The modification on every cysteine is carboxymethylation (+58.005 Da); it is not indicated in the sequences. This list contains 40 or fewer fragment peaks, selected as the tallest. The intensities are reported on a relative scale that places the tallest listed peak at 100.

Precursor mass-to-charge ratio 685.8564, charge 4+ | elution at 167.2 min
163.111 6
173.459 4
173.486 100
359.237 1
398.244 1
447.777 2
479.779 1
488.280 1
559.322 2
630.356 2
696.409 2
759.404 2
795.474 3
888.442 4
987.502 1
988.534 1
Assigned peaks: y3 359.237, y4 488.280, y5 559.322, y6 630.356, b6 696.409, y7 759.404, b7 795.474, y8 888.442, y9 987.502
Best candidate: QFPPILVVLASADSEDAVEEAAEALR (probable, 90%)
Modifications: none
Precursor mass error: -0.1 ppm
Bond coverage: 9 of 25
Observed mass: 2739.396 Da
Stretches of unproven order: Q1-L6, V8-A17, A24-R26

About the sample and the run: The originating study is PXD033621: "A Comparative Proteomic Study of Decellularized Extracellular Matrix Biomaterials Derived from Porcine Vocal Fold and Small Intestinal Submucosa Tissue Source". The sample was prepared from Sus scrofa. Recorded for this sample: material: small intestinal submucosa; treatment: decellularized (commercial). The protease used was trypsin. Instrument of acquisition: Orbitrap Fusion.